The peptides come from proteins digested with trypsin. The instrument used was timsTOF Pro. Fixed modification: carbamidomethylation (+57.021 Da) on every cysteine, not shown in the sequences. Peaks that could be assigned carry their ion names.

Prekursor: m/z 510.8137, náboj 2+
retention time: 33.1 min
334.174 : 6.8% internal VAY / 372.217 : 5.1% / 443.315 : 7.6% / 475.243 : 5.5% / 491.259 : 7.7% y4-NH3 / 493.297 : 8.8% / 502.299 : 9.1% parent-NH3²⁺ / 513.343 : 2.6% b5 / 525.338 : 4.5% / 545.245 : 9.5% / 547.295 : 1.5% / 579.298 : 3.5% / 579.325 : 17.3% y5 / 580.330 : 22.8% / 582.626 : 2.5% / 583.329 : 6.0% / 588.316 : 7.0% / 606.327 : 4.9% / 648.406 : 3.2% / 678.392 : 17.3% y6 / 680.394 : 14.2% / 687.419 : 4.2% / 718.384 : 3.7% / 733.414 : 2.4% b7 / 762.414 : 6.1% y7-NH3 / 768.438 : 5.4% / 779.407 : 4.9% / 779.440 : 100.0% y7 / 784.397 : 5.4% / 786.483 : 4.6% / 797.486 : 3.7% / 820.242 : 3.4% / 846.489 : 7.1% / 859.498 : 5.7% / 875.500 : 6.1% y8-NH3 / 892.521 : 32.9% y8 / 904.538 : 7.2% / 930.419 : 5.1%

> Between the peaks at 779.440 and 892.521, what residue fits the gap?
Taking the difference yields 113.081, in agreement with leucine or isoleucine (L/I), residue mass 113.084.

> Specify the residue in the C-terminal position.
Arginine, i.e. R.

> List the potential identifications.
KITVAYGLR, secure